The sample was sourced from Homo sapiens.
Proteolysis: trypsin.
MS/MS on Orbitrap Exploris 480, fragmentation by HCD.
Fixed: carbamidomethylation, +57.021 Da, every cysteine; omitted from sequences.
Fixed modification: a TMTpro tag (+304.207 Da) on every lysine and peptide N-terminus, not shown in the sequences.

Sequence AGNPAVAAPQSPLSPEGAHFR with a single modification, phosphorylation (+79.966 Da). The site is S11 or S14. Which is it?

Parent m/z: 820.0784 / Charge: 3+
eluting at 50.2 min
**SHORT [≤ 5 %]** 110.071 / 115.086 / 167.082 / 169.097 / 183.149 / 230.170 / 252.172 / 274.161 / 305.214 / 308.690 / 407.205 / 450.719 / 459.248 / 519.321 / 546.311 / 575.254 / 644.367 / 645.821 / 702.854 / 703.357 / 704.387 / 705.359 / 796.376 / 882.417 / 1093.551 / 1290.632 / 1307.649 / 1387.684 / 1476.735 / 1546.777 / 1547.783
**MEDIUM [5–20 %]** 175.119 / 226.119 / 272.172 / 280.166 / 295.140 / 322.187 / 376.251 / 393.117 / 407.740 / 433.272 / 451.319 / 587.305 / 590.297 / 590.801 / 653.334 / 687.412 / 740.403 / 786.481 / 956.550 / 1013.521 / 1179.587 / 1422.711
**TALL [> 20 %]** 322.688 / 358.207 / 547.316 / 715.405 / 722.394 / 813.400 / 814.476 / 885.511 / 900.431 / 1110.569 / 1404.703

The signal assigned to y(8) at 900.431, y(9) at 1013.521 and y(10) at 1110.569 is compatible with S11 and not with S14. The modification is located at S11, i.e. AGNPAVAAPQS[Phospho]PLSPEGAHFR.

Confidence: very strong
Labelled peaks: {"110.071": "immonium H", "169.097": "int. PA", "175.119": "y(1)", "226.119": "int. PQ", "305.214": "intact tag", "322.187": "y(2)", "376.251": "b(1)", "393.117": "int. PQS[Phospho]", "407.205": "y(7)++", "433.272": "b(2)", "450.719": "y(8)++", "459.248": "y(3)", "519.321": "a(3)", "547.316": "b(3)", "587.305": "y(5)", "590.297": "y(11)-H3PO4++", "590.801": "y(11)-H3PO4++ isotope", "644.367": "b(4)", "687.412": "a(5)", "702.854": "y(13)-H3PO4++", "703.357": "y(13)-H3PO4++ isotope", "715.405": "b(5)", "786.481": "a(6)", "796.376": "y(7)-NH3", "813.400": "y(7)", "814.476": "b(6)", "882.417": "y(8)-H2O", "885.511": "b(7)", "900.431": "y(8)", "956.550": "b(8)", "1013.521": "y(9)", "1093.551": "y(10)-NH3", "1110.569": "y(10)", "1179.587": "y(11)-H3PO4", "1307.649": "y(12)-H3PO4", "1404.703": "y(13)-H3PO4", "1546.777": "y(15)-H3PO4", "1547.783": "y(15)-H3PO4 isotope"}